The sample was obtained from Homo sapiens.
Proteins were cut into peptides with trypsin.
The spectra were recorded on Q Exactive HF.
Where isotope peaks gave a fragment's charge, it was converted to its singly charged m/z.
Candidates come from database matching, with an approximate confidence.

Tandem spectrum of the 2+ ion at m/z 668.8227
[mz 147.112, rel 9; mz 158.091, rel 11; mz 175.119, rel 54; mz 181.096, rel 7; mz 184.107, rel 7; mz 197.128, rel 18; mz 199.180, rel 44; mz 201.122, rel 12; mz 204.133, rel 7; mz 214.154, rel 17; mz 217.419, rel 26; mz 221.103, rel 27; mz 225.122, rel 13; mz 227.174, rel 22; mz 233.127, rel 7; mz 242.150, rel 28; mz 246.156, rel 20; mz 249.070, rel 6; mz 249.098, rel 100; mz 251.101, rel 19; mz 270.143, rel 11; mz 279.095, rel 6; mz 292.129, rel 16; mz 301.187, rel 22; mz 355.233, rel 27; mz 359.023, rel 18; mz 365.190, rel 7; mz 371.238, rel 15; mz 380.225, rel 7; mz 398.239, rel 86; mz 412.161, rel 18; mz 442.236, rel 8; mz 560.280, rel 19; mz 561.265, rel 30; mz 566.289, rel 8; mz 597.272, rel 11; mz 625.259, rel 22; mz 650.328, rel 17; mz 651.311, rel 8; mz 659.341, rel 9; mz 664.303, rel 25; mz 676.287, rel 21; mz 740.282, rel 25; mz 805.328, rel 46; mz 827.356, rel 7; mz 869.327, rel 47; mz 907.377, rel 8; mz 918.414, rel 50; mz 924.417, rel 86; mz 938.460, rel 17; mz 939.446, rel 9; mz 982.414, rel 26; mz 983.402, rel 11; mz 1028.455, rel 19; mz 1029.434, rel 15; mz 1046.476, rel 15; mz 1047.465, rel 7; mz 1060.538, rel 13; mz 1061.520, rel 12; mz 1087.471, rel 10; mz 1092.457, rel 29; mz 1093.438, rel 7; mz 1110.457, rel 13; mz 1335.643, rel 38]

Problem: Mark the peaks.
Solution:
m/z 175.119: y1
m/z 625.259: y5
m/z 740.282: y6
m/z 869.327: y7
m/z 982.414: y8
m/z 1110.457: y9
m/z 227.174: b2
m/z 355.233: b3
m/z 158.091: y1-NH3
m/z 676.287: y6-CH4SO
m/z 805.328: y7-CH4SO
m/z 918.414: y8-CH4SO
m/z 1046.476: y9-CH4SO
m/z 1092.457: y9-H2O
m/z 1093.438: y9-NH3
m/z 199.180: a2

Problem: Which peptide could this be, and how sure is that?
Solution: {"ILQIEDSEM[Oxidation]SR": "very high, 99%"}

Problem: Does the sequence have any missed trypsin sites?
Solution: It has none.

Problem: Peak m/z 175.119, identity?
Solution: The peak at m/z 175.119 is the ion y1, which here means the last residue (R), charge 1+.

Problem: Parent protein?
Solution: Kinesin-like protein KIF20B (KIF20B, Q96Q89), residues 359 to 369.